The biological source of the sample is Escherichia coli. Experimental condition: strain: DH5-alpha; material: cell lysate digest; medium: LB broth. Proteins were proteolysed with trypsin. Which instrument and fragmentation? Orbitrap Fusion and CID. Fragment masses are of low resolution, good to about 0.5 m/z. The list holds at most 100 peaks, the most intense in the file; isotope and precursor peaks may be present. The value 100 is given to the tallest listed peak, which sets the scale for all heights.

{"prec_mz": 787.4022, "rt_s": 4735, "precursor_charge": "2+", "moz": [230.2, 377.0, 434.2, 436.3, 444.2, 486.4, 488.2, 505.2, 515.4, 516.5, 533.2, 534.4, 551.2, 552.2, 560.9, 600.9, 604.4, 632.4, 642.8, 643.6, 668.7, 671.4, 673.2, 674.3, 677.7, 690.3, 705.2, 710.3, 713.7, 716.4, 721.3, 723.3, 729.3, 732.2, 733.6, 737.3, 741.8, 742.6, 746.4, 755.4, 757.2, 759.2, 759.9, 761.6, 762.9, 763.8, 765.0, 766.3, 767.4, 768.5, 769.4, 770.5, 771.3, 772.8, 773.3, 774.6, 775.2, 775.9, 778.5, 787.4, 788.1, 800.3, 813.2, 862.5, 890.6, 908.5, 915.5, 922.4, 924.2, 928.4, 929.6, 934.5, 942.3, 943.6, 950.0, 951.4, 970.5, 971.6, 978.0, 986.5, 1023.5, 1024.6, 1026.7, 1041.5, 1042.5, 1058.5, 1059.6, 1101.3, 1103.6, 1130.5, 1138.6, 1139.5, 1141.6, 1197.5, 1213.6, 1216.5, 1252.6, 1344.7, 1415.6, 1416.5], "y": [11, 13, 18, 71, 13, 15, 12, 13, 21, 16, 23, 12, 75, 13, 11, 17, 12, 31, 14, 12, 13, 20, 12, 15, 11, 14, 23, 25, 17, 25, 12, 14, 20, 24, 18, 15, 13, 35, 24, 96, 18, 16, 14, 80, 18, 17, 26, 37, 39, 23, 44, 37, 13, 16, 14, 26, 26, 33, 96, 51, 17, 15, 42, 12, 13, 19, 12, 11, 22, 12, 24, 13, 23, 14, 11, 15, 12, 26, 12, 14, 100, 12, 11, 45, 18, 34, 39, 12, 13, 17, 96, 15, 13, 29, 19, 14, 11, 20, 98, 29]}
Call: [TMT6plex]-FGVVEFDDNFR
P(correct): 0.99
Monoisotopic mass: 1572.7775 Da
Share of listed intensity explained: 31%
From protein: Glucose-1-phosphate thymidylyltransferase 2 (rffH, P61887)
Residues: 143-153
Organism: Escherichia coli
Neutral mass: 1572.790 Da
Fragment matches:
ion	m/z
y3	436.3
y4	551.2
y6	813.2
y7	942.3
y8	1041.5
y10	1197.5
b2	434.2
b4	632.4
b6	908.5
b7	1023.5
b8	1138.6
b9	1252.6
b3-H2O	515.4
b6-H2O	890.6
a4	604.4
y4-H2O or b3	533.2
prec-H2O²⁺	778.5
y4 13C	552.2
b7 13C	1024.6
y8 13C	1042.5
b8 13C	1139.5